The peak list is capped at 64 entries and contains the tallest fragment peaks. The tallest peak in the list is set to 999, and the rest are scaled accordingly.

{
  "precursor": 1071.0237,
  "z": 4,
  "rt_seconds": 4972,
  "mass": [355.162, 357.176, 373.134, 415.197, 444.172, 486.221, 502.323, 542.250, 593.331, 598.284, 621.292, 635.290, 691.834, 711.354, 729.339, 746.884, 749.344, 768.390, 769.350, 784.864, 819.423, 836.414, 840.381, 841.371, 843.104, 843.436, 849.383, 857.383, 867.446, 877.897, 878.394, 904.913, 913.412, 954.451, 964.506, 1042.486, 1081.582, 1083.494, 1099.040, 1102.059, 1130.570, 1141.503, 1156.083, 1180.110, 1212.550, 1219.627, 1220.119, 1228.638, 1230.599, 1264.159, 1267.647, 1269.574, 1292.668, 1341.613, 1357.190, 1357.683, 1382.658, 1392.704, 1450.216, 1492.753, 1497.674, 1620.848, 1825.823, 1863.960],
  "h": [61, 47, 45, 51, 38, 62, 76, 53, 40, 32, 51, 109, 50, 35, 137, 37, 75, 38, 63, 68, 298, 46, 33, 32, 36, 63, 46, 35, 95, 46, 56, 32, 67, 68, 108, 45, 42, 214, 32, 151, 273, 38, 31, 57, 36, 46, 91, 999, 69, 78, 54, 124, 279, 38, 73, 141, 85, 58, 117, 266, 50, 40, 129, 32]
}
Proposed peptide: LNEEKDPQEWLDAEGAPVGPLENEKPQGETISYDELIK
Reliability: high
Runners-up: nothing close
Chemical formula: C188H290N46O68
Bonds covered: 21 of 37
Protein match: Carbohydrate ABC transporter substrate-binding protein, CUT1 family (Pden_4387, A1BAA7)
Location: 533-570
Taxon: Paracoccus denitrificans
Measured neutral mass: 4280.066 Da
Residues the ladder does not order: L1-E3, K5-D6, P7-Q8, P20-E24, P26-Q27, G28-E29, T30-I31, S32-D34, E35-K38
Labelled peaks:
1228.638,y22^2+
819.423,y22^3+
1292.668,y24^2+
1130.570,y20^2+
1492.753,y13
1083.494,b9
1102.059,y19^2+
1357.683,y25^2+ M+1
729.339,b6
1825.823,b16
1269.574,b10
1450.216,y27^2+
635.290,b10^2+
867.446,y7
1220.119,y22-NH3^2+
1382.658,b11
1264.159,y23^2+
502.323,y4
749.344,b12^2+
1357.190,y25^2+
954.451,b8
784.864,b13^2+
913.412,b16^2+
769.350,int. PQEWLD
843.436,y23^3+ M+1
486.221,b4
355.162,int. PQE
1392.704,y26^2+
1180.110,y21^2+
878.394,b15^2+ M+1
1267.647,y11
542.250,b9^2+
415.197,int. WLD
1497.674,b12
691.834,b11^2+
357.176,b3
849.383,b14^2+
877.897,b15^2+
1219.627,y22-H2O^2+
373.134,int. NEE
1081.582,y9
1620.848,y14
593.331,int. PVGPLE
746.884,y13^2+
843.104,y23^3+
840.381,b14-H2O^2+
904.913,b16-NH3^2+

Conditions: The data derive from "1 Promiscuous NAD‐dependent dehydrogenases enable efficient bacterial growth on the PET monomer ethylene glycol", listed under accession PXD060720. Sample species: Paracoccus denitrificans SD1. Cell pellets lysed in detergent with heat and sonication, reduced (TCEP), alkylated (iodoacetamide), SP3 cleanup and tryptic digest, C18 desalting; nanoLC C18 reversed-phase, Orbitrap, data-independent acquisition. The sample: material: cells. Proteins were digested with trypsin. Run on Orbitrap Exploris 480, fragmented with HCD.